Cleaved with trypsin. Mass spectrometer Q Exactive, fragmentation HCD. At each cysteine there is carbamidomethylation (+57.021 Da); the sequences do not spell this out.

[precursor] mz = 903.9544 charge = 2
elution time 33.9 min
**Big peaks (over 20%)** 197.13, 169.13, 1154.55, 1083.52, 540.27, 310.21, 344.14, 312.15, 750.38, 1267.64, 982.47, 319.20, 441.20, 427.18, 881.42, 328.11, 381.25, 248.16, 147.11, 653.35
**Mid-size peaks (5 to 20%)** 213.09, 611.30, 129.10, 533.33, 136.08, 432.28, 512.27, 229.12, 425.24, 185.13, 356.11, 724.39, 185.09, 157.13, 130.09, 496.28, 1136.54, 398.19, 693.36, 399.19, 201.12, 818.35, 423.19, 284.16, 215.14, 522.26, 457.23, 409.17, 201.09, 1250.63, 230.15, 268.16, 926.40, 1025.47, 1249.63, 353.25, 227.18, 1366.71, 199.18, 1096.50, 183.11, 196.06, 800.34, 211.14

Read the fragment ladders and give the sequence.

Given a precursor m/z of 903.9544 and a charge of 2+, the neutral mass equals 1805.894 Da.

y series, reading in from the C-terminus, initial value water plus a proton (19.018):
y1 147.11: +128.09 = K
y2 248.16: +101.05 = T
y3 319.20: +71.04 = A
y4 432.28: +113.08 = L/I
y5 533.33: +101.05 = T
y6 693.36: +160.03 = C(+57.02)
y7 750.38: +57.02 = G
y8 881.42: +131.04 = M
y9 982.47: +101.05 = T
y10 1083.52: +101.05 = T
y11 1154.55: +71.03 = A
y12 1267.64: +113.09 = L/I
y13 1366.71: +99.07 = V
End of the y ladder to MH+: 440.19 = unidentified residues

The b series goes from the N-terminus, and its starting value is a proton (1.007):
b2 229.12: +228.11 = possibly D + L/I, or E + V, or M + P (order not shown)
b3 344.14: +115.02 = D
b4 441.20: +97.06 = P
b5 540.27: +99.07 = V
b6 653.35: +113.08 = L/I
b7 724.39: +71.04 = A

Putting the steps together: <gap 228.11>DPVLATTMGCTLATK. This is not a full sequence. Leu and Ile weigh the same, so both are written L.

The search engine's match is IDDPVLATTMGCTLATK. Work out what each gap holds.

- ID: calculated 228.111, observed 228.11
Total: 1805.890 Da calculated, 1805.894 Da from the precursor.

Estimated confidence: confident
Fragment matches:
* 129.10 = y1-H2O
* 130.09 = y1-NH3
* 147.11 = y1
* 157.13 = internal-LA-CO
* 169.13 = internal-PV-CO
* 185.09 = internal-DP-CO
* 185.13 = internal-LA
* 197.13 = internal-PV
* 201.12 = a2
* 213.09 = internal-DP
* 215.14 = internal-TL
* 229.12 = b2
* 230.15 = y2-H2O
* 248.16 = y2
* 310.21 = internal-PVL
* 312.15 = internal-DPV
* 319.20 = y3
* 328.11 = internal-DDP
* 344.14 = b3
* 381.25 = internal-PVLA
* 423.19 = b4-H2O
* 425.24 = internal-DPVL
* 427.18 = internal-DDPV
* 432.28 = y4
* 441.20 = b4
* 512.27 = a5
* 522.26 = b5-H2O
* 533.33 = y5
* 540.27 = b5
* 653.35 = b6
* 693.36 = y6
* 724.39 = b7
* 750.38 = y7
* 881.42 = y8
* 982.47 = y9
* 1083.52 = y10
* 1136.54 = y11-H2O
* 1154.55 = y11
* 1249.63 = y12-H2O
* 1250.63 = y12-H2O M+1
* 1267.64 = y12
* 1366.71 = y13